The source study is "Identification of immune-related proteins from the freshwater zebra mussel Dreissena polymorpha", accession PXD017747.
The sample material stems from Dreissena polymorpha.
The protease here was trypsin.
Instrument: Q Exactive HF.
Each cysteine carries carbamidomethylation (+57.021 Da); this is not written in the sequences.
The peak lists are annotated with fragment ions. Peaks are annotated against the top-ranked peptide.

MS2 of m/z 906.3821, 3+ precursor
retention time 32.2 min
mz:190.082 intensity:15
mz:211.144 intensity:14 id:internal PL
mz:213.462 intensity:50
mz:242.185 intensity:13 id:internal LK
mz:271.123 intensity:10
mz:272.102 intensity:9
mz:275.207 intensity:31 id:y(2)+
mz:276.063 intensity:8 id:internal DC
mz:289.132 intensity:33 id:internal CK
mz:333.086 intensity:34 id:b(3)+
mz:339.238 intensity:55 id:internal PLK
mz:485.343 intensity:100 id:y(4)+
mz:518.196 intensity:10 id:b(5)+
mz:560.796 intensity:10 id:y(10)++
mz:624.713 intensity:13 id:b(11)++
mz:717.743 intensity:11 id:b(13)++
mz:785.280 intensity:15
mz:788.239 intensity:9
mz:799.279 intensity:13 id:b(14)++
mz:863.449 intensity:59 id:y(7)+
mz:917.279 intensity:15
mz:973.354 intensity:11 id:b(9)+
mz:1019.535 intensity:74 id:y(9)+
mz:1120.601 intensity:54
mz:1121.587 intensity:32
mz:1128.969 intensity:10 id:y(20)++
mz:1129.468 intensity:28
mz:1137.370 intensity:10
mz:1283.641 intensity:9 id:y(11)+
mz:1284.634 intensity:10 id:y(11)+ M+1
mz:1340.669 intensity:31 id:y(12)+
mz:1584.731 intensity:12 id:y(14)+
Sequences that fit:
  GDCKGGTCHCDEGYTGVSCMPLKK (prob. 99%)
Modifications: only the fixed ones; Matched intensity: 69%; Backbone bonds with an ion: 13 of 23; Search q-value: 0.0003; Neutral mass: 2716.124 Da; Residues the ladder does not order: G1-C3, G6-H9, G16-V17, S18-M20, P21-L22